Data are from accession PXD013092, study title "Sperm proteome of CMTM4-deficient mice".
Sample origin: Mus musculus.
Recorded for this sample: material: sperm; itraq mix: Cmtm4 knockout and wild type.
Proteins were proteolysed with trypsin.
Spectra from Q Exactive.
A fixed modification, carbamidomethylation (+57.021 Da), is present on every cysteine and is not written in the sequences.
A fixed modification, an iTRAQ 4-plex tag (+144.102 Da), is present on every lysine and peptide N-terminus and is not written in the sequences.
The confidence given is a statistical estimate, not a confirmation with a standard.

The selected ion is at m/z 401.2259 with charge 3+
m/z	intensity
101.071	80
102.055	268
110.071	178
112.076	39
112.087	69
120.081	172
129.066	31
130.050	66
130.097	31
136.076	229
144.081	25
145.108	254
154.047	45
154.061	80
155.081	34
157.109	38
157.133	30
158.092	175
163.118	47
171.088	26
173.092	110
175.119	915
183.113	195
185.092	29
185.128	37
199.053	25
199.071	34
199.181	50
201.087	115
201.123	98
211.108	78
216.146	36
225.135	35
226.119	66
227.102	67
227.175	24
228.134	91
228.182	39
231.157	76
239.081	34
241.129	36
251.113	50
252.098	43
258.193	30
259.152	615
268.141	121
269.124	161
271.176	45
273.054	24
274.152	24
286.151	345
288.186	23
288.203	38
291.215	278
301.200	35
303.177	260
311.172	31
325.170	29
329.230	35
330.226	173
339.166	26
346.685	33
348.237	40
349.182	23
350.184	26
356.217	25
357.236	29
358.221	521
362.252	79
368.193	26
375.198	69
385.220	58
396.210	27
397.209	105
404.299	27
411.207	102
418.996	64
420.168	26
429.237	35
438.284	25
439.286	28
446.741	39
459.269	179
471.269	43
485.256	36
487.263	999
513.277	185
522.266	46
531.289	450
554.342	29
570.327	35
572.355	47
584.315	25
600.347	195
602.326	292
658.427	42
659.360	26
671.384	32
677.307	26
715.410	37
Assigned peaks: 487.26 b3, 175.12 y1, 259.15 b1, 358.22 b2, 531.29 y4, 286.15 y2-NH3, 602.33 y5, 102.06 imm E, 303.18 y2, 145.11 cleaved tag, 600.35 b4, 513.28 y4-H2O, 459.27 a3, 158.09 y1-NH3, 330.23 a2, 201.09 internal-AE, 173.09 internal-AE-CO, 228.13 internal-VQ, 101.07 imm Q, 231.16 a1, 112.09 imm R-NH3, 385.22 y3-NH3, 572.36 a4, 157.11 y1-H2O, 715.41 y6, 185.13 internal-LA, 671.38 b5, 157.13 internal-LA-CO, 584.32 y5-H2O
Matches:
1. NVELAEVQR, 0.99
Share of listed intensity explained: 63% | Cleavages seen: 7 of 8 | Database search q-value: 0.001